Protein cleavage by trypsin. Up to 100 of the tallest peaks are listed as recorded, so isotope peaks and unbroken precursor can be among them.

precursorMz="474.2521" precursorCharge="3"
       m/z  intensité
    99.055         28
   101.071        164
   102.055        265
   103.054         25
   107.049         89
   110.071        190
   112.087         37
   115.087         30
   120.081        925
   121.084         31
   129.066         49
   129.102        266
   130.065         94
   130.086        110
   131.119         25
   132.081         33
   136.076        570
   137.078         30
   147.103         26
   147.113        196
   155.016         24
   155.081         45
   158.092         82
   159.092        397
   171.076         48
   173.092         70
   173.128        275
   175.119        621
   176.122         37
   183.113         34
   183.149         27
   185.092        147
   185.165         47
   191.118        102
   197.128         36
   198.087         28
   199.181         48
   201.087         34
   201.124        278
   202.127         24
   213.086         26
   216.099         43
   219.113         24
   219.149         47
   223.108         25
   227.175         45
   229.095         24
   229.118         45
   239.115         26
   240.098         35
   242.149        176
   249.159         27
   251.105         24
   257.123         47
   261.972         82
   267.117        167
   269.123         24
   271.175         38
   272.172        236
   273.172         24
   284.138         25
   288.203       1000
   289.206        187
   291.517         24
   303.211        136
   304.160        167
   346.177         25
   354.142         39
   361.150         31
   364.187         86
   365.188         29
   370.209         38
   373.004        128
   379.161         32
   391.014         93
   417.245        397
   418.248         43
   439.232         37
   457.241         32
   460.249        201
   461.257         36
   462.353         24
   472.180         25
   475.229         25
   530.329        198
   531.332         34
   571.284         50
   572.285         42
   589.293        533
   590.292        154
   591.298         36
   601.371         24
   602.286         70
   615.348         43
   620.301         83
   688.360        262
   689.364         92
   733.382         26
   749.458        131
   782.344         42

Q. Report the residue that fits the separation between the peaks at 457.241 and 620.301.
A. The peaks are 163.060 apart, matching tyrosine (Y) with residue mass 163.063.

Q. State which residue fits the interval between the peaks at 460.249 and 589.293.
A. The match is glutamate (E): gap 129.044, residue mass 129.043.

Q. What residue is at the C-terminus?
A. Arginine, R.

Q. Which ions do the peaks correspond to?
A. y2 = 288.203, y1 = 175.119, Imm-Y = 136.076, y5 = 589.293, Imm-E = 102.055, y6 = 688.360, y4 = 460.249, y2 isotope = 289.206, b2 = 242.149, Imm-Q = 101.071, y5 isotope = 590.292, y6 isotope = 689.364, int(SYL) = 364.187, b5 = 620.301, y1-NH3 = 158.092, b5-H2O = 602.286, y5-H2O = 571.284, y2-NH3 = 271.175, b3 = 370.209, y1 isotope = 176.122, Imm-R-NH3 = 112.087, b4-H2O = 439.232, y5 2nd isotope = 591.298, y4 isotope = 461.257, b4 = 457.241, int(QSY) = 379.161, int(QSY-H2O) = 361.150, Imm-Y isotope = 137.078, int(SYL) isotope = 365.188, b6 = 733.382, int(SYL-H2O) = 346.177

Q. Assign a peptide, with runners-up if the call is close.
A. IQQSYLVEGDLR
ID confidence: 99%

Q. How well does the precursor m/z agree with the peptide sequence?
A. Computed m/z 474.2525, giving -0.9 ppm error.

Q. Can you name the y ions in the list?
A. y1, y2, y4, y5 and y6.